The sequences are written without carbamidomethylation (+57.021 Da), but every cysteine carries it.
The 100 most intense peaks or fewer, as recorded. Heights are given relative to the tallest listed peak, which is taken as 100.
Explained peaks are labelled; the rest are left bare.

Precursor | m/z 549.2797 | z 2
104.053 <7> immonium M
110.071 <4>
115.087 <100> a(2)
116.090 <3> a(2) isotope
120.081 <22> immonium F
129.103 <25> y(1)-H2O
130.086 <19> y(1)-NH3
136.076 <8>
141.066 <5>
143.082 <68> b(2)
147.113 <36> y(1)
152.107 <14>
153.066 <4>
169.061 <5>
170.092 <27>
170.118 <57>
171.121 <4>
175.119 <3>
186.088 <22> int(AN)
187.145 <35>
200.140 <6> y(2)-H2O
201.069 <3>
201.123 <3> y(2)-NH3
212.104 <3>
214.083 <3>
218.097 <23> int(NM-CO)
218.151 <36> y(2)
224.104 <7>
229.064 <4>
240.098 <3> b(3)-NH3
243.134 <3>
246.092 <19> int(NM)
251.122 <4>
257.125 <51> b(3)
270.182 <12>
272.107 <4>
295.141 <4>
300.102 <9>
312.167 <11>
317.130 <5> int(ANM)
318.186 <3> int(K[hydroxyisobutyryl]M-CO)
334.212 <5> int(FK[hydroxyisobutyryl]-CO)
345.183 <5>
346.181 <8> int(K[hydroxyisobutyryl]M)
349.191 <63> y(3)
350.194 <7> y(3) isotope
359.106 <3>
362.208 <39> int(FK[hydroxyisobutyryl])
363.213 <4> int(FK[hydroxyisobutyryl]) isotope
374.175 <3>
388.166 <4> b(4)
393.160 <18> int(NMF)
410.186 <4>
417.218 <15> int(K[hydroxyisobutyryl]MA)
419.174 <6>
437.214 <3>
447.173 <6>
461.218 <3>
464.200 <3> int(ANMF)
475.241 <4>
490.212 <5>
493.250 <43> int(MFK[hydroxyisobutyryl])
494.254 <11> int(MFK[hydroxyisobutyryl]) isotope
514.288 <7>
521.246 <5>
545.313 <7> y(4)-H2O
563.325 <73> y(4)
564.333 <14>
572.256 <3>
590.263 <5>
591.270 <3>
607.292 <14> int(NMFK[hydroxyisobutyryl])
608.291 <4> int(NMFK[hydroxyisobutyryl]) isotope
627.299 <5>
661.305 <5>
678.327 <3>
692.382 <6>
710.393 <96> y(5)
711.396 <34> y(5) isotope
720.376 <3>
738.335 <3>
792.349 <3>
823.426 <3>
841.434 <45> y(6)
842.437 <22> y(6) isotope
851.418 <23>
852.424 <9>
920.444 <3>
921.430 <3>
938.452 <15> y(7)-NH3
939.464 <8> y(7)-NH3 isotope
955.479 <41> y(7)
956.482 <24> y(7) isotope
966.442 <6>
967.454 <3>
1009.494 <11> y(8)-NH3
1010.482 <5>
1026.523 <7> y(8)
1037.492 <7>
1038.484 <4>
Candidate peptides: {"AANMFK[hydroxyisobutyryl]MAK": 0.90}
Chemical formula: C48H80N12O13S2 | Explained intensity: 73% | Precursor neutral mass: 1096.545 Da | Order not fixed by the main ion series: none

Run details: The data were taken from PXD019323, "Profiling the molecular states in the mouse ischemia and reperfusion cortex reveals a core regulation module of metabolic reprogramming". Species: Mus musculus. The digesting enzyme was trypsin. Precursors were fragmented using HCD; instrument: Q Exactive Plus.